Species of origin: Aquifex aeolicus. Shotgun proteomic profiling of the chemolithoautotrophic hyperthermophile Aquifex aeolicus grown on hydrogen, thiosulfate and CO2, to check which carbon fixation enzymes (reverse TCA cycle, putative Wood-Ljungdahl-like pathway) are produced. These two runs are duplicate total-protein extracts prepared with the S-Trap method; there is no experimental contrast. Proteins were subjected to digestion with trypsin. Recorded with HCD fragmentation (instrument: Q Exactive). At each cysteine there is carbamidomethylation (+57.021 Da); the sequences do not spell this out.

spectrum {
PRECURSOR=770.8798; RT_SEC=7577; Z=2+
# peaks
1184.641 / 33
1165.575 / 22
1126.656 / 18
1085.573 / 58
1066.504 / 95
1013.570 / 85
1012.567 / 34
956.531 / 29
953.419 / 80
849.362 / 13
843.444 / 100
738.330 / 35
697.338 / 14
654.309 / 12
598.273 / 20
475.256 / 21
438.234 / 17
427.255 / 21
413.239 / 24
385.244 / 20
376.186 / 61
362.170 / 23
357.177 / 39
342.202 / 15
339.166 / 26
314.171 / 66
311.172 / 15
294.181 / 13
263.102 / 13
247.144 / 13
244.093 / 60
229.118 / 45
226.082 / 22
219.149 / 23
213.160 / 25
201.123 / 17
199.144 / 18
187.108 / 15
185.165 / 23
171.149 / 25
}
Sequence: IDFVLSQGEEEFK (confidence 0.99)
Chemical formula: C70H105N15O24
Calculated monoisotopic mass: 1539.7457 Da
Mass error: -0.4 ppm
Matched intensity: 33%
Backbone bonds with an ion: 6 of 12
Protein: DUF86 domain-containing protein (aq_1668, O67584)
Measured neutral mass: 1539.745 Da
Fragment annotation: 294.181 y2, 738.330 y6, 953.419 y8, 1066.504 y9, 1165.575 y10, 229.118 b2, 376.186 b3, 475.256 b4, 849.362 y7-17, 201.123 a2, 362.170 internal DFV
Likely interfering peptide: ENLVEIPIEEEVK, charge 2, m/z 770.91; its peaks: 244.093 b2, 357.177 b3, 843.444 y7, 956.531 y8, 1085.573 y9, 1184.641 y10